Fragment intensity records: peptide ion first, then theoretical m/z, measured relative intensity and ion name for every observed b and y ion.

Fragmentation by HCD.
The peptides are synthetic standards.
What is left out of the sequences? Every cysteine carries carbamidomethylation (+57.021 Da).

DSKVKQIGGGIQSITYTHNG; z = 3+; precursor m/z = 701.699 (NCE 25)
190.082 10 y2
203.066 11 b2
327.141 30 y3
400.237 8 b7 2+
428.189 25 y4
430.230 24 b4
485.769 19 b10 2+
510.741 16 y9 2+
542.311 43 b11 2+
591.252 26 y5
606.341 81 b12 2+
649.857 34 b13 2+
652.815 11 y13 2+
686.383 15 b6
692.300 100 y6
706.399 39 b14 2+
756.923 13 b15 2+
799.467 18 b7
805.384 34 y7
888.978 9 b17 2+
892.416 81 y8
970.532 21 b10
1020.474 40 y9
1083.616 25 b11

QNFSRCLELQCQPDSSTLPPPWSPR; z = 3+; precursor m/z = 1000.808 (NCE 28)
175.119 4 y1
272.172 5 y2
321.672 4 y5 2+
359.204 5 y3
370.198 11 y6 2+
418.724 25 y7 2+
642.336 10 y5
739.389 19 y6
836.441 100 y7
906.425 4 b7
949.525 9 y8
1035.468 12 b8
1050.573 6 y9
1148.552 12 b9
1224.637 5 y11
1276.610 9 b10
1436.679 27 y24 2+
1436.717 27 y13
1564.699 11 b12

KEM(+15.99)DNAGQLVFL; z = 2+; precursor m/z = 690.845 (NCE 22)
132.102 1 y1
279.170 90 y2
378.239 7 y3
381.658 1 b7 2+
405.180 1 b3
445.687 11 b8 2+
491.323 3 y4
502.229 63 b9 2+
520.207 1 b4
551.763 69 b10 2+
619.381 1 y5
625.298 30 b11 2+
634.250 1 b5
676.403 1 y6
705.287 4 b6
747.440 1 y7
762.309 1 b7
890.367 23 b8
1003.451 42 b9
1102.520 100 b10
1249.588 2 b11

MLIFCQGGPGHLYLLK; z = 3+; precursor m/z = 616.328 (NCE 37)
147.113 45 y1
187.144 1 y3 2+
245.132 100 b2
260.197 39 y2
358.216 11 b3
373.281 15 y3
393.747 2 y6 2+
422.258 2 y7 2+
470.784 6 y8 2+
499.295 5 y9 2+
505.284 1 b4
527.806 6 y10 2+
536.344 21 y4
591.835 3 y11 2+
649.428 16 y5
671.850 11 y12 2+
745.385 6 y13 2+
786.487 7 y6
793.374 10 b6
843.509 4 y7
940.561 20 y8
997.583 14 y9
1054.604 37 y10
1182.663 6 y11
1342.694 7 y12
1489.762 2 y13

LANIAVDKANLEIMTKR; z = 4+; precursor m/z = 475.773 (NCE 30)
175.119 96 y1
185.128 47 b2
299.171 39 b3
324.697 18 y5 2+
389.218 7 y6 2+
404.262 18 y3
412.255 7 b4
445.760 15 y7 2+
473.266 18 y12 3+
496.945 39 y13 3+
505.785 26 b10 2+
534.640 23 y14 3+
535.302 44 y4
538.300 13 y9 2+
562.327 35 b11 2+
572.654 17 y15 3+
596.333 30 y16 3+
602.348 18 y10 2+
626.848 9 b12 2+
648.386 30 y5
659.861 30 y11 2+
709.395 39 y12 2+
744.914 100 y13 2+
777.429 14 y6
801.456 15 y14 2+
863.482 9 b16 2+
890.513 10 y7
1075.593 7 y9

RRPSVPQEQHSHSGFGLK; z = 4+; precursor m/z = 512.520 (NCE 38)
147.113 100 y1
159.113 14 y3 2+
260.197 19 y2
298.685 8 b5 2+
317.218 10 y3
411.241 19 b7 2+
475.762 56 b8 2+
480.580 15 b12 3+
509.591 18 b13 3+
521.308 9 y5
528.598 56 b14 3+
539.791 72 b9 2+
577.620 17 b15 3+
596.628 46 b16 3+
608.340 72 y6
634.322 11 b17 3+
651.837 36 b11 2+
745.399 18 y7
832.431 28 y8
894.438 13 b16 2+

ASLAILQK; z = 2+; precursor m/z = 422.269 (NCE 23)
147.113 8 y1
159.076 35 b2
251.173 1 y4 2+
272.160 14 b3
275.171 8 y2
286.692 1 y5 2+
343.198 11 b4
343.234 43 y6 2+
386.750 11 y7 2+
388.255 21 y3
456.282 5 b5
501.340 41 y4
569.366 2 b6
572.377 100 y5
685.461 73 y6
697.424 1 b7
772.493 20 y7

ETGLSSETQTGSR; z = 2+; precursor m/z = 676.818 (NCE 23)
231.098 8 b2
288.119 16 b3
319.172 18 y3
401.203 24 b4
420.220 22 y4
476.720 9 y9 2+
488.235 11 b5
548.279 22 y5
561.773 43 y11 2+
612.297 18 y12 2+
649.326 46 y6
778.369 29 y7
865.401 78 y8
952.433 100 y9
1122.539 13 y11

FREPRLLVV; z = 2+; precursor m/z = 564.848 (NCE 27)
118.086 11 y1
217.155 15 y2
304.177 17 b2
343.690 10 b5 2+
400.232 9 b6 2+
433.219 70 b3
456.774 19 b7 2+
491.314 4 y8 2+
506.309 56 b8 2+
696.477 100 y6
825.519 38 y7

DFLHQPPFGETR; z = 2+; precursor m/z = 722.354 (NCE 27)
175.119 2 y1
263.103 5 b2
276.167 8 y2
353.680 1 y6 2+
376.187 1 b3
402.206 1 y7 2+
462.231 1 y4
513.246 21 b4
534.765 17 y9 2+
591.307 4 y10 2+
609.299 1 y5
641.304 42 b5
664.841 5 y11 2+
706.352 5 y6
738.357 1 b6
803.405 100 y7
931.463 19 y8
982.478 1 b8
1068.522 6 y9
1168.542 2 b10
1181.606 1 y10

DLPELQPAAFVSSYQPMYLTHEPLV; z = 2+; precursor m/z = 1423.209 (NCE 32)
229.118 10 b2
231.170 6 y2
326.171 16 b3
328.223 19 y3
455.214 100 b4
457.266 4 y4
568.298 80 b5
594.325 22 y5
695.372 21 y6
696.356 45 b6
793.409 4 b7
808.456 19 y7
864.446 7 b8
935.483 13 b9
971.520 10 y8
1075.535 10 y19 2+
1082.552 12 b10
1102.560 2 y9
1181.620 7 b11
1199.613 48 y10
1309.154 4 y23 2+
1327.672 6 y11
1490.735 3 y12
1577.767 3 y13